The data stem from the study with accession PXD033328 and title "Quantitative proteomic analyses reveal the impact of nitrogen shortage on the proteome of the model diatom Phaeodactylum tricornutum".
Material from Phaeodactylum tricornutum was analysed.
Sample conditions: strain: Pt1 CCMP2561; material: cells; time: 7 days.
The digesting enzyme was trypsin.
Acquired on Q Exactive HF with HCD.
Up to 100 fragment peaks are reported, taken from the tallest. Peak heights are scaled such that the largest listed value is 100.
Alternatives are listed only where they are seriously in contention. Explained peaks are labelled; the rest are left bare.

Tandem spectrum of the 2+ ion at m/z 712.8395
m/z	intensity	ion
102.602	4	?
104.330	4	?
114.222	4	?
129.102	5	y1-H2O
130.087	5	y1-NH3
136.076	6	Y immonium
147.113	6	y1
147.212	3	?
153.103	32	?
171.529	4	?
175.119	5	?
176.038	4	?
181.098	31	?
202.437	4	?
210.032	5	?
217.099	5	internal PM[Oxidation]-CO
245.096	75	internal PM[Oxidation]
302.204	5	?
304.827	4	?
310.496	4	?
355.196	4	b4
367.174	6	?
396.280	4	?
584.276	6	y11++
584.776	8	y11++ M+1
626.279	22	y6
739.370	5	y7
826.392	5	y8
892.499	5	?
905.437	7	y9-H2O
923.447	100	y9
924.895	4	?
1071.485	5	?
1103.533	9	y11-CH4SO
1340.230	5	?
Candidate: GSIPM[Oxidation]PSIGYGSDK 0.99
Elemental formula: C61H97N15O22S
Theoretical neutral mass: 1423.6653 Da
Precursor error: -0.6 ppm
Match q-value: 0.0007
Protein's organism: Phaeodactylum tricornutum
Measured neutral mass: 1423.664 Da
Residues the ladder does not order: G1-I3, G9-D13